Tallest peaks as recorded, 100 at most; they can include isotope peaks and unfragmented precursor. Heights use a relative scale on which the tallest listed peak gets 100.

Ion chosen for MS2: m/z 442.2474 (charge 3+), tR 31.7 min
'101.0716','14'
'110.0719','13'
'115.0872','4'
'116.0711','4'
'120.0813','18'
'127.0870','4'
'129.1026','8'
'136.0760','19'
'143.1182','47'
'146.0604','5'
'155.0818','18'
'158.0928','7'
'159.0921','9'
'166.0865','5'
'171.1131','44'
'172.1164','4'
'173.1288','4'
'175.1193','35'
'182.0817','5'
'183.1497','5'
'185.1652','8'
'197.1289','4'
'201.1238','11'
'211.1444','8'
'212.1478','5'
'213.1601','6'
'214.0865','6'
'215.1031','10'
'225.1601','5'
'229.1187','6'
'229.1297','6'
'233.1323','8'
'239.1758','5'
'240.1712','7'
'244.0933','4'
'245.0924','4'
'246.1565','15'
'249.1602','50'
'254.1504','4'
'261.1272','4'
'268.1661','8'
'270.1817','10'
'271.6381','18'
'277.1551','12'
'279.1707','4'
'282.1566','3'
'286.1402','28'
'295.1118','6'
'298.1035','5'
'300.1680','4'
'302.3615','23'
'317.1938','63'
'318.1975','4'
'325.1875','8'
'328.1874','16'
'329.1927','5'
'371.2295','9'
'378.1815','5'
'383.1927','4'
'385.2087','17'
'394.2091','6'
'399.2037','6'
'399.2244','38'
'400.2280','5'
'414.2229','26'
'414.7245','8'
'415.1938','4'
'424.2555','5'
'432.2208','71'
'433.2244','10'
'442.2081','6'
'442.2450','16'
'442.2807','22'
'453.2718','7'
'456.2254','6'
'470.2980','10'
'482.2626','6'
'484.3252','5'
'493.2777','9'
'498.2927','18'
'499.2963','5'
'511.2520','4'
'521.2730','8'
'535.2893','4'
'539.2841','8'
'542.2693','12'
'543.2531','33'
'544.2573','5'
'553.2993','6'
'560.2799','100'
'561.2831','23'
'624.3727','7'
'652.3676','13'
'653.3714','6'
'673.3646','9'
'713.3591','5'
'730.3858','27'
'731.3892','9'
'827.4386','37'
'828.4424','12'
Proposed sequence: VAVDLPGIQDAAR (firm)
PTMs: none
Precursor mass error: +4.3 ppm
Cleavages seen: 11 of 12
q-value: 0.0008
Protein match: Protein translocase subunit SecD (secD, A0A128WSD9)
Taxon: Legionella pneumophila
Observed mass: 1323.720 Da
Marked peaks:
ion	m/z
imm(Q)	101.0716
PG-CO internal	127.0870
a2	143.1182
PG internal	155.0818
y1-NH3	158.0928
b2	171.1131
b2 isotope	172.1164
y1	175.1193
LP-CO internal	183.1497
DL-CO internal	201.1238
LP internal	211.1444
VD internal	215.1031
DL internal	229.1187
y2-NH3	229.1297
QD internal	244.0933
y2	246.1565
LPG internal	268.1661
b3	270.1817
y5-H2O++	271.6381
AVD internal	286.1402
y3-NH3	300.1680
y3	317.1938
y3 isotope	318.1975
VDL internal	328.1874
VDL internal isotope	329.1927
DLPG internal	383.1927
b4	385.2087
AVDL internal	399.2244
AVDL internal isotope	400.2280
y8++	414.2229
y8++ isotope	414.7245
y4-NH3	415.1938
y4	432.2208
y4 isotope	433.2244
prec+++	442.2450
a5	470.2980
b5	498.2927
b5 isotope	499.2963
PGIQD internal	511.2520
y5-H2O	542.2693
y5-NH3	543.2531
y5-NH3 isotope	544.2573
y5	560.2799
y5 isotope	561.2831
a7	624.3727
b7	652.3676
b7 isotope	653.3714
y6	673.3646
y7-NH3	713.3591
y7	730.3858
y7 isotope	731.3892
y8	827.4386
y8 isotope	828.4424

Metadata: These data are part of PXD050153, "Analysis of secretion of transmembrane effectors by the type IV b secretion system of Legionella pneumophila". The biological source of the sample is Legionella pneumophila. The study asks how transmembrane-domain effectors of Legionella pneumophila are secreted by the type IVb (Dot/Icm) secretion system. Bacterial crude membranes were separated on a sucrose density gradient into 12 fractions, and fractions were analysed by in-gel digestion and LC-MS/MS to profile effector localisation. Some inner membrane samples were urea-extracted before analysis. The proteins were cleaved with trypsin. Instrument: Q Exactive, HCD.